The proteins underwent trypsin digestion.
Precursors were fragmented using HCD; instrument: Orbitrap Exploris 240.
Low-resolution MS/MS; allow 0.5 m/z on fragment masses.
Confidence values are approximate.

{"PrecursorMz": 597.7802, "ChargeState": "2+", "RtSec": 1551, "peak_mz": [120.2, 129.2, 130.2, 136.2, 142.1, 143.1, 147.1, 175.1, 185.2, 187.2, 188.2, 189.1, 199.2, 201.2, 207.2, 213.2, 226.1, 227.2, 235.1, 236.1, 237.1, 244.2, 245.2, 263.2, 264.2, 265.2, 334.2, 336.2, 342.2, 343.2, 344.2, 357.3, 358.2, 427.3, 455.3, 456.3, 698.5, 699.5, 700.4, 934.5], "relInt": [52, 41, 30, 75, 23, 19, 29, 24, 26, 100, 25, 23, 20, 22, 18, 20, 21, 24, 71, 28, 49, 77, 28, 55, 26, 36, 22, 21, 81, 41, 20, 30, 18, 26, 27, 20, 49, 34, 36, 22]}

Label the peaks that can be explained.
- y1, 147.1
- y2, 244.2
- y3, 357.3
- y6, 698.5
- b2, 263.2
- b3, 334.2
- y1-H2O, 129.2
- y2-H2O, 226.1
- y2-NH3, 227.2
- y4-NH3, 455.3
- a2, 235.1
- Y immonium, 136.2

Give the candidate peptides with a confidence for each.
MMAYPEDLPK
Posterior probability: 99%

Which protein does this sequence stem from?
ATP synthase subunit d, mitochondrial (LOC410557, A0A7M7GTN2), residues 40 to 49.

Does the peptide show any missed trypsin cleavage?
Count: 0.

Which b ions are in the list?
b2 and b3.